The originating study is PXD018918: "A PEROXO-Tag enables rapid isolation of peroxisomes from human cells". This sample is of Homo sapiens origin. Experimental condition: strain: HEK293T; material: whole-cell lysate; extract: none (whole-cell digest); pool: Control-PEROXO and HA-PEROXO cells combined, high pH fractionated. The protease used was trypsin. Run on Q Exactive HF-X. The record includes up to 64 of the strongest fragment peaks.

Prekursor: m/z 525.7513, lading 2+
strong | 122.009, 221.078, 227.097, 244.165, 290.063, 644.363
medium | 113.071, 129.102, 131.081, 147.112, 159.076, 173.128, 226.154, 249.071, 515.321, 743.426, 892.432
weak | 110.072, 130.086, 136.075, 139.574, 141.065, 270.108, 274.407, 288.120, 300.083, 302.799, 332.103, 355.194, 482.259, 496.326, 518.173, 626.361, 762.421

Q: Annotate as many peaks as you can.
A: 147.112 y1; 244.165 y2; 515.321 y5; 644.363 y6; 743.426 y7; 892.432 y8; 159.076 b2; 129.102 y1-H2O; 130.086 y1-NH3; 226.154 y2-H2O; 626.361 y6-H2O; 141.065 b2-H2O; 290.063 b3-H2O; 518.173 b5-H2O; 131.081 a2; 221.078 internal C[+45.9877]V-CO; 249.071 internal C[+45.9877]V; 270.108 internal EGT-H2O; 288.120 internal EGT

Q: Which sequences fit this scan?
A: GTC[+45.9877]VEGTIPK (0.99)